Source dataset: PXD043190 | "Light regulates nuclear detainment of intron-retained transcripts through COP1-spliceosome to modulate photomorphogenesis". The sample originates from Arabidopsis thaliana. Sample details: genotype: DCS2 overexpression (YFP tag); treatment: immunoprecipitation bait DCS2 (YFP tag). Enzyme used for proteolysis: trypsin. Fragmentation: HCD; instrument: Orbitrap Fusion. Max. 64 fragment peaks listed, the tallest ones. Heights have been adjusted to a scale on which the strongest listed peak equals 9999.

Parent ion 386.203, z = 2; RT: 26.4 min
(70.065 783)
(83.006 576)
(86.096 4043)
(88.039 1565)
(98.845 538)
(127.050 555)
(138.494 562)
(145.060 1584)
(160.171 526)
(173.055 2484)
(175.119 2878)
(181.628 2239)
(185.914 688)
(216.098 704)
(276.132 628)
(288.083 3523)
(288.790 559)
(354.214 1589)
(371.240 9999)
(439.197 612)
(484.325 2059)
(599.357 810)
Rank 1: DGDIPVR
Estimated probability: 99%
Mods: none | Formula: C32H54N10O12 | Calculated mass: 770.3923 Da | Explained intensity: 79% | Bond coverage: 4 of 6 | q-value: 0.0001 | Observed mass: 770.391 Da | Order not shown by the fragments: D1-G2, P5-V6
Peak assignments:
- 70.065: imm(P)
- 86.096: imm(L/I)
- 88.039: a_1
- 145.060: a_2
- 173.055: b_2
- 175.119: y_1
- 288.083: b_3
- 354.214: y_3-NH3
- 371.240: y_3
- 484.325: y_4
- 599.357: y_5